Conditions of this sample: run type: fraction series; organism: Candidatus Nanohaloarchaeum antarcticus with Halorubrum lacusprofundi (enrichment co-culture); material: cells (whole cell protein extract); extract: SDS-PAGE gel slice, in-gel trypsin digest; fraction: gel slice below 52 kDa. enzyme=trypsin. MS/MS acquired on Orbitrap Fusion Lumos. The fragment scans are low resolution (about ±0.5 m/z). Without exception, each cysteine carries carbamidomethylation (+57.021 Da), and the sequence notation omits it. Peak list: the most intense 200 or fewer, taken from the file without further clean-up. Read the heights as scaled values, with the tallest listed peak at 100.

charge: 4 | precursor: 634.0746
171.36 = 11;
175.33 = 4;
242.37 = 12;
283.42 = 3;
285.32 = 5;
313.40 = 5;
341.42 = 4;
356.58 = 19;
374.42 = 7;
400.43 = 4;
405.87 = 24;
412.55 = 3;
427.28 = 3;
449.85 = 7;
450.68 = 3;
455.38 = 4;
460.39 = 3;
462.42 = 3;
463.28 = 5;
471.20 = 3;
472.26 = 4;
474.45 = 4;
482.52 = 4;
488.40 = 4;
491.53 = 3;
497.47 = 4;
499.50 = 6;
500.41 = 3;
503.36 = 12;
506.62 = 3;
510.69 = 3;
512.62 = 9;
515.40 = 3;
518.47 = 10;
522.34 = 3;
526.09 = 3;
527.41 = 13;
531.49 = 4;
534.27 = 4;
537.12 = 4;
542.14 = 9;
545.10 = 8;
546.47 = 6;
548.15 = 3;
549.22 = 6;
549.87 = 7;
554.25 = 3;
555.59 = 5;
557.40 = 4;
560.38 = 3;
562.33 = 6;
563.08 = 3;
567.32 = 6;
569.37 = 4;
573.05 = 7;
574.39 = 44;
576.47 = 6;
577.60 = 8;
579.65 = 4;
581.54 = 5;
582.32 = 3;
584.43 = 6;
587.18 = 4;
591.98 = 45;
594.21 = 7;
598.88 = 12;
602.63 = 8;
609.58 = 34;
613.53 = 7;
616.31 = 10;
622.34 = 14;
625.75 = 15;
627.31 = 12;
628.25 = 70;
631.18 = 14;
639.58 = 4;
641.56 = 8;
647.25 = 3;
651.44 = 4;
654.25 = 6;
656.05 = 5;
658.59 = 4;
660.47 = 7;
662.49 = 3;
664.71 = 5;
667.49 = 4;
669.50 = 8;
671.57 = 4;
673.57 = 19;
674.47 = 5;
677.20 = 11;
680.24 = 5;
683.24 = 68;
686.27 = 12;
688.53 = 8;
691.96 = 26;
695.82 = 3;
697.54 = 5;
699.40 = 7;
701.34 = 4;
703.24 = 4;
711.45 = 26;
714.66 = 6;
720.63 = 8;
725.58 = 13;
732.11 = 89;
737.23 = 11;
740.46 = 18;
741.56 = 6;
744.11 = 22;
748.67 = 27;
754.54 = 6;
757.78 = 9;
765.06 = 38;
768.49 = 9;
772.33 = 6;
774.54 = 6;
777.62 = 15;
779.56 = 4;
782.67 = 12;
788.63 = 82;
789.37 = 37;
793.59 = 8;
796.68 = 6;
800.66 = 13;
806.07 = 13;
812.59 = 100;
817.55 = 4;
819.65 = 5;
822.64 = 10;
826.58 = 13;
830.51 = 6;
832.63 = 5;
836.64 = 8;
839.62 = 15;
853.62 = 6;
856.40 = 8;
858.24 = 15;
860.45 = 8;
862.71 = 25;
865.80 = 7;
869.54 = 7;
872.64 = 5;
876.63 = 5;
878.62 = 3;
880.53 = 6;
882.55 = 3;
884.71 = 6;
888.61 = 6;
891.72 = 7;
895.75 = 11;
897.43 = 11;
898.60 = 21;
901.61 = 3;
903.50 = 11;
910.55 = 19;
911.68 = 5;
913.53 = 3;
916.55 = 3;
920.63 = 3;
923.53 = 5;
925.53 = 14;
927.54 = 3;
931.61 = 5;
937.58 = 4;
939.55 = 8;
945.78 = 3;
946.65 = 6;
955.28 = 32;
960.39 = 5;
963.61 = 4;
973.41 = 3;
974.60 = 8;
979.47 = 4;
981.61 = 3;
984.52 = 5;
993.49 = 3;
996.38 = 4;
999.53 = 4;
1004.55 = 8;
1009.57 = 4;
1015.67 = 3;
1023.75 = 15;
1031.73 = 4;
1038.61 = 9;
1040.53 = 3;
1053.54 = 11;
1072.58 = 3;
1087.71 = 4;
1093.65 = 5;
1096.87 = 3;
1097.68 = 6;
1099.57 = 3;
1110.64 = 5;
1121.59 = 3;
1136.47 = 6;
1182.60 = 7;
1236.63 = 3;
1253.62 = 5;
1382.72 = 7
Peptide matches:
#1 VAAVFHDVAKLEAEQDVHAEAGAR (99%)
Modified residues: none; Monoisotopic mass: 2532.2721 Da; Share of listed intensity explained: 39%; Backbone bonds with an ion: 16 of 23; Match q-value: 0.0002; Neutral mass: 2532.269 Da
Matched peaks: b4(2+) or b2 171.36; b3 242.37; y8(2+) 405.87; b5 488.40; y5 503.36; y10(2+) 527.41; y15(3+) 542.14; y6 574.39; y11(2+) 591.98; y17(3+) 598.88; y12(2+) 627.31; y13(2+) 691.96; y7 711.45; y20(3+) or b14-H2O(2+) 732.11; b7 740.46; b7 M+1 741.56; y14(2+) 748.67; y21(3+) 765.06; y22(3+) 788.63; y15(2+) 812.59; b16(2+) 862.71; y17(2+) 897.43; b9 910.55; b9 M+1 911.68; y9 925.53; y18(2+) 955.28; y19(2+) 1023.75; b10 1038.61; y10 1053.54; y11 1182.60; y12 1253.62; y13 1382.72